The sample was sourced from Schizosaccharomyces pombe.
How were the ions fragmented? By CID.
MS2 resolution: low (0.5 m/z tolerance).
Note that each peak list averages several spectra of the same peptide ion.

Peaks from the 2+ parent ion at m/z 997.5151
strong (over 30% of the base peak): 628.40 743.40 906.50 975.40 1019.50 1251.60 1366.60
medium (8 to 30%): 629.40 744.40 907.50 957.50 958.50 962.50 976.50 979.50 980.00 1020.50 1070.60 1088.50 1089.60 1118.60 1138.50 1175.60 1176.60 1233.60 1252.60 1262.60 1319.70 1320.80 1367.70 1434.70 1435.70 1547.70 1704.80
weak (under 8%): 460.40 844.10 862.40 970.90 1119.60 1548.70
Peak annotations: {"460.40": "y4", "628.40": "y6", "743.40": "y7", "906.50": "y8", "1019.50": "y9", "1118.60": "y10", "1175.60": "y11", "1262.60": "y12", "1319.70": "y13", "1434.70": "y14", "1547.70": "y15", "975.40": "b10", "1088.50": "b11", "1251.60": "b12", "1366.60": "b13", "1704.80": "b17", "957.50": "b10-H2O", "1070.60": "b11-H2O", "1233.60": "b12-H2O", "629.40": "y6 isotope", "744.40": "y7 isotope", "907.50": "y8 isotope", "958.50": "b10-H2O isotope", "976.50": "b10 isotope", "1020.50": "y9 isotope", "1089.60": "b11 isotope", "1119.60": "y10 isotope", "1176.60": "y11 isotope", "1252.60": "b12 isotope", "1320.80": "y13 isotope", "1367.70": "b13 isotope", "1435.70": "y14 isotope", "1548.70": "y15 isotope"}
Candidate peptides:
1. YIAVIDGSGVLYDPAGLDR - near certain
Chemical formula: C90H140N22O29; Backbone bonds with an ion: 12 of 18; Protein's organism: Schizosaccharomyces pombe